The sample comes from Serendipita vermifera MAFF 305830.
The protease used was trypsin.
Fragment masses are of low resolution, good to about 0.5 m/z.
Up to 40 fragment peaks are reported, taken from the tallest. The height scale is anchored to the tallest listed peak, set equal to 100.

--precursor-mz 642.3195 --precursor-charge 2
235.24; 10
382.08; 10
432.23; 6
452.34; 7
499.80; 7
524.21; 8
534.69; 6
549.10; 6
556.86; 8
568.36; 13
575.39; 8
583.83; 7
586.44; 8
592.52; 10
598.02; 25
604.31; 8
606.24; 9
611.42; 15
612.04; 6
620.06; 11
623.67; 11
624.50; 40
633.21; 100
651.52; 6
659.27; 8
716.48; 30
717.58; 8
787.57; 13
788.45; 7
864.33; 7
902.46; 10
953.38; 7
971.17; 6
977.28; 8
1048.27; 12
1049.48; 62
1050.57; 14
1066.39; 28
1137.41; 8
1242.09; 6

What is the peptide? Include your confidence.
SM[Oxidation]FDAGSQIIAK, secure, 99%

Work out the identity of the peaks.
235.24 b2, 382.08 b3, 568.36 b5, 633.21 p-H2O++, 659.27 y6, 716.48 y7, 717.58 y7 iso1, 787.57 y8, 788.45 y8 iso1, 902.46 y9, 953.38 b9, 1048.27 b10-H2O, 1049.48 y10, 1050.57 y10 iso1, 1066.39 b10, 1137.41 b11

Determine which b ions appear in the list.
b2, b3, b5, b9, b10 and b11.

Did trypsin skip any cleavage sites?
Zero.